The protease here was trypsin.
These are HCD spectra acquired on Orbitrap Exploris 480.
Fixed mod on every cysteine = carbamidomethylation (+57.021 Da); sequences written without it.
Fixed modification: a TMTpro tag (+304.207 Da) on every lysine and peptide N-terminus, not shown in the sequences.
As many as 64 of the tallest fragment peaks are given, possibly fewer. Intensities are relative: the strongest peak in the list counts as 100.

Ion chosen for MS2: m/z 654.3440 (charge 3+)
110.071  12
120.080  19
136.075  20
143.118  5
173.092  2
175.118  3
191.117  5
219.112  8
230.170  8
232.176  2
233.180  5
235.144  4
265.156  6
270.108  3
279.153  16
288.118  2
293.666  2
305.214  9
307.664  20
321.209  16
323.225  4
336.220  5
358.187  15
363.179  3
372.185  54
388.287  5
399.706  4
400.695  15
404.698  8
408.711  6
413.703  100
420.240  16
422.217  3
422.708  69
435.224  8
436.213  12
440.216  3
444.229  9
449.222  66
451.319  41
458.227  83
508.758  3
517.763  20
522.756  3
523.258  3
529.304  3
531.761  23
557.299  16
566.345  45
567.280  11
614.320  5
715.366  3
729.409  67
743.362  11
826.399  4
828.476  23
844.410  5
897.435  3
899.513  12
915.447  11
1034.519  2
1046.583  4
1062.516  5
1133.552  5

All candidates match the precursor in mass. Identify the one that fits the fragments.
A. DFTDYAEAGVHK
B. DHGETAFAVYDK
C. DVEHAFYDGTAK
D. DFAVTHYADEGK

B, which is DHGETAFAVYDK.

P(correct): 99%
Peak labels: 110.071 (H immonium), 120.080 (F immonium), 136.075 (Y immonium), 173.092 (int TA), 191.117 (int AF-28), 219.112 (int AF), 270.108 (int GET-18), 279.153 (b2^2), 288.118 (int GET), 305.214 (tag ion), 307.664 (b3^2), 363.179 (b4-18^2), 372.185 (b4^2), 413.703 (b5-18^2), 420.240 (b1), 422.708 (b5^2), 449.222 (b6-18^2), 451.319 (y1), 458.227 (b6^2), 522.756 (b7-18^2), 523.258 (b7-18^2 iso1), 529.304 (a2), 531.761 (b7^2), 557.299 (b2), 566.345 (y2), 567.280 (b8^2), 614.320 (b3), 715.366 (a4), 729.409 (y3), 743.362 (b4), 826.399 (b5-18), 828.476 (y4), 844.410 (b5), 897.435 (b6-18), 899.513 (y5), 915.447 (b6), 1034.519 (a7), 1046.583 (y6), 1062.516 (b7), 1133.552 (b8)